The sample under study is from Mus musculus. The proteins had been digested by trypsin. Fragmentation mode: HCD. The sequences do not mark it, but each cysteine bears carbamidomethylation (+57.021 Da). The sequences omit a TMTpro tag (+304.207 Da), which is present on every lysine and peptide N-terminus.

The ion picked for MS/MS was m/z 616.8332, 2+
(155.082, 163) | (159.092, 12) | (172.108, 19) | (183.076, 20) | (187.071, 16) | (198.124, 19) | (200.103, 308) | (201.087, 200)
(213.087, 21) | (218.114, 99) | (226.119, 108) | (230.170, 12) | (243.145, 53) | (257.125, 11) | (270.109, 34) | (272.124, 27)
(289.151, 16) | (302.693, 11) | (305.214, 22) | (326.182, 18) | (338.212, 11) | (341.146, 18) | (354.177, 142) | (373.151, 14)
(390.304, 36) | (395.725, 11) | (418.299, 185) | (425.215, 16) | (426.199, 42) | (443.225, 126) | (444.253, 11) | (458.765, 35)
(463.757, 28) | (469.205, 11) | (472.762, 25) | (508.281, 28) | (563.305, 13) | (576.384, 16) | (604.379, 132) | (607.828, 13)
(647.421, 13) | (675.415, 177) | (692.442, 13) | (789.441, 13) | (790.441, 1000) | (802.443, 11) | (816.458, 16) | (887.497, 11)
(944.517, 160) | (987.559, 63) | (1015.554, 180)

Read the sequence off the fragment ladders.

For precursor m/z 616.8332 and charge 2+: neutral mass 1231.652 Da.

Stepping through the y ions from the C-terminus, beginning from water plus a proton (19.018):
y2 218.114: +199.096 = a gap that could be A + Q
y3 289.151: +71.037 = A
y5 443.225: +154.074 = a gap that could be G + P
Whole peptide (MH+) minus the last y ion: 789.43 = an unread stretch

For the b series, read from the N-terminus and start from a proton (1.007):
b1 418.299: +417.292 = L/I with the terminal +304.21
b2 604.379: +186.080 = W
b3 675.415: +71.036 = A
b4 790.441: +115.026 = D
b5 887.497: +97.056 = P
b6 944.517: +57.020 = G
b7 1015.554: +71.037 = A
From the end of the b ladder to the whole peptide (MH+, less water): 199.09 = a gap that could be A + Q

What the steps support is LWADPGA(199.096 Da); they leave the rest open. I and L are not distinguished.

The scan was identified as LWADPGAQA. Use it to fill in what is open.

QA weighs 199.096, for the gap of 199.096.
Peptide mass: 1231.652 Da (calculated).

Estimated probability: 0.99
Ions assigned:
y2: 218.114
y3: 289.151
y5: 443.225
b1: 418.299
b2: 604.379
b3: 675.415
b4: 790.441
b5: 887.497
b6: 944.517
b7: 1015.554
y2-H2O: 200.103
y2-NH3: 201.087
y3-NH3: 272.124
y5-NH3: 426.199
a1: 390.304
a2: 576.384
a3: 647.421
a7: 987.559
precursor-H2O²⁺: 607.828
PG internal: 155.082
AD internal: 187.071
DP internal: 213.087
PGA internal: 226.119
GAQ internal: 257.125
DPG internal: 270.109
ADPG internal: 341.146
PGAQ internal: 354.177
WAD internal: 373.151
imm. W: 159.092
intact tag: 305.214